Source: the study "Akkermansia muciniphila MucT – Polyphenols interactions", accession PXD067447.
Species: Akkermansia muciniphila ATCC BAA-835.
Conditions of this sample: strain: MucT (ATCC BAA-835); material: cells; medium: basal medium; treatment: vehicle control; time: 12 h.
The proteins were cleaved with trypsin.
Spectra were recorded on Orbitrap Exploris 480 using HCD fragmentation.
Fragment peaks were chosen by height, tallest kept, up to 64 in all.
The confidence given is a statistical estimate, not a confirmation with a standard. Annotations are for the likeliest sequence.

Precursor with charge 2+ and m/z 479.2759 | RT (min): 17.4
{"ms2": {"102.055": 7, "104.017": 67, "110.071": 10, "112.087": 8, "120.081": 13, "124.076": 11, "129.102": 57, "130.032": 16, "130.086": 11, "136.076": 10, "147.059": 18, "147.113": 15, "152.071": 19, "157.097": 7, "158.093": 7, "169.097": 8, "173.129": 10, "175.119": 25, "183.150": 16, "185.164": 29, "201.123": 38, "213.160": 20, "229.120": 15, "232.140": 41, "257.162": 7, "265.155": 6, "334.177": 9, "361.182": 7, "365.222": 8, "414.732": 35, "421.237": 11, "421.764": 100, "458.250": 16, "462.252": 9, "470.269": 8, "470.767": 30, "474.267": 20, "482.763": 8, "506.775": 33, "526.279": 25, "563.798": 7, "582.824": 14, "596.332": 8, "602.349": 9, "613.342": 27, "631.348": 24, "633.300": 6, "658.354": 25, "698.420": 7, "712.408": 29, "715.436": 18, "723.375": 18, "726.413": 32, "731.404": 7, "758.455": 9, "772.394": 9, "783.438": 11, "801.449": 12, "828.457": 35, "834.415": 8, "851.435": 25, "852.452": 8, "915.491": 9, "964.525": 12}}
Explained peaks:
* 175.119 = y(1)
* 232.140 = y(2)
* 361.182 = y(3)
* 474.267 = y(4)
* 365.222 = y(6)++
* 421.764 = y(7)++
* 229.120 = b(2)
* 726.413 = b(6)
* 783.438 = b(7)
* 158.093 = y(1)-NH3
* 613.342 = y(5)-NH3
* 712.408 = y(6)-NH3
* 201.123 = a(2)
* 698.420 = a(6)
* 470.269 = prec-H2O++
* 470.767 = prec-NH3++
* 102.055 = imm E
* 112.087 = imm R-NH3
Best candidate: DLVRLEGR (confidence 0.99)
Mods: none
Molecular formula: C40H72N14O13
Error: -3.2 ppm
Share of listed intensity explained: 36%
Species: Akkermansia muciniphila
Observed mass: 956.537 Da